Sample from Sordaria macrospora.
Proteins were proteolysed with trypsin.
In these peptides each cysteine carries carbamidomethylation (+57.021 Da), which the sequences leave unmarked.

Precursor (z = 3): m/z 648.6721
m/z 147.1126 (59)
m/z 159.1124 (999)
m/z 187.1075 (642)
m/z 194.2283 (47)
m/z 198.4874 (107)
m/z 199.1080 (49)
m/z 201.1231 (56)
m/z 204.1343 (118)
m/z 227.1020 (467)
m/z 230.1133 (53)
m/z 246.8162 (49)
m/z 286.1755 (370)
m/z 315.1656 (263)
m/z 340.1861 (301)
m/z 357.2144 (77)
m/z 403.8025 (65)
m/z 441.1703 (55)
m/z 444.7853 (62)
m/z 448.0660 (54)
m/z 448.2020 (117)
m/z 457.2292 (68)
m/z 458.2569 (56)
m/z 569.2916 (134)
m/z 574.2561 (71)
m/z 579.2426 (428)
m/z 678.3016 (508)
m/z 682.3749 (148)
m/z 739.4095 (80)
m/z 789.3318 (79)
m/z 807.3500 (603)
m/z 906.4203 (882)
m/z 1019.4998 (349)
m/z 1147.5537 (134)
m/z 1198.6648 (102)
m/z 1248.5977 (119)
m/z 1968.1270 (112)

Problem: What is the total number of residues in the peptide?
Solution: The peptide has 18 residues.

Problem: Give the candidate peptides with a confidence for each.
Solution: SVVAPEITQIVEVMDEGK - 99%

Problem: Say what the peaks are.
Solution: y1 +K = 147.1126, y2 +G = 204.1343, y4 +DE = 448.2020, y5 +M = 579.2426, y6 +V = 678.3016, y7 +E = 807.3500, y8 +V = 906.4203, y9 +I = 1019.4998, y10 +Q = 1147.5537, y11 +T = 1248.5977, b2 +SV = 187.1075, b3 +V = 286.1755, b4 +A = 357.2144, y3-H2O = 315.1656, y7-H2O = 789.3318, a2 = 159.1124, int PE-CO = 199.1080, int PE = 227.1020, int TQ = 230.1133, int PEI = 340.1861, int PEITQ = 569.2916, int PEITQI = 682.3749